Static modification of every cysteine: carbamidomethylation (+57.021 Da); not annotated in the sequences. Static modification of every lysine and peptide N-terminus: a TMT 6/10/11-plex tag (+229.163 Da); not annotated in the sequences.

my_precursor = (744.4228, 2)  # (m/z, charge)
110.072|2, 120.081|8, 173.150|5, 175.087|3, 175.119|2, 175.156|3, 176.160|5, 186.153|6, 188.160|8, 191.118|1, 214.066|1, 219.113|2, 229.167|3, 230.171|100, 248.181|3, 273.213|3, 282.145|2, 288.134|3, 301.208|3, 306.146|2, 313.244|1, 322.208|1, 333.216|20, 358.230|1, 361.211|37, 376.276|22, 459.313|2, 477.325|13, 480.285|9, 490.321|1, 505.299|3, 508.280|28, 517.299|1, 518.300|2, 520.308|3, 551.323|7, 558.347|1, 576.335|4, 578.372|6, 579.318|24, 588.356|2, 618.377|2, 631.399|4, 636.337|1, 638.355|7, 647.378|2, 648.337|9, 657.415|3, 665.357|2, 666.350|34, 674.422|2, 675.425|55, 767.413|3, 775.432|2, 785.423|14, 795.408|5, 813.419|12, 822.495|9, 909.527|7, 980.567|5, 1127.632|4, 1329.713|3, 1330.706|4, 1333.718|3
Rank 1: MFASFPTTK
Probability correct: 0.99
Other candidates: none in contention
Modifications: only the fixed ones
Mass error: +3.4 ppm
Stretches of unproven order: none
Marked peaks:
110.072|2 <?>, 120.081|8 <imm(F)>, 173.150|5 <?>, 175.087|3 <?>, 175.119|2 <?>, 175.156|3 <?>, 176.160|5 <?>, 186.153|6 <?>, 188.160|8 <?>, 191.118|1 <FA-CO internal>, 214.066|1 <?>, 219.113|2 <FA internal>, 229.167|3 <?>, 230.171|100 <tag ion>, 248.181|3 <?>, 273.213|3 <?>, 282.145|2 <?>, 288.134|3 <FAS-H2O internal>, 301.208|3 <?>, 306.146|2 <FAS internal>, 313.244|1 <?>, 322.208|1 <?>, 333.216|20 <a1>, 358.230|1 <?>, 361.211|37 <b1>, 376.276|22 <y1>, 459.313|2 <y2-H2O>, 477.325|13 <y2>, 480.285|9 <a2>, 490.321|1 <?>, 505.299|3 <?>, 508.280|28 <b2>, 517.299|1 <?>, 518.300|2 <?>, 520.308|3 <?>, 551.323|7 <a3>, 558.347|1 <?>, 576.335|4 <?>, 578.372|6 <y3>, 579.318|24 <b3>, 588.356|2 <?>, 618.377|2 <?>, 631.399|4 <?>, 636.337|1 <?>, 638.355|7 <a4>, 647.378|2 <?>, 648.337|9 <b4-H2O>, 657.415|3 <y4-H2O>, 665.357|2 <?>, 666.350|34 <b4>, 674.422|2 <?>, 675.425|55 <y4>, 767.413|3 <?>, 775.432|2 <?>, 785.423|14 <a5>, 795.408|5 <b5-H2O>, 813.419|12 <b5>, 822.495|9 <y5>, 909.527|7 <y6>, 980.567|5 <y7>, 1127.632|4 <y8>, 1329.713|3 <?>, 1330.706|4 <?>, 1333.718|3 <?>

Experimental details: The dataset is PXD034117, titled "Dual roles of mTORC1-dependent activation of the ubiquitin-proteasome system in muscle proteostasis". Material from Mus musculus was analysed. Conditions of this sample: material: skeletal muscle. Enzyme used for proteolysis: trypsin. Instrument used: Q Exactive HF.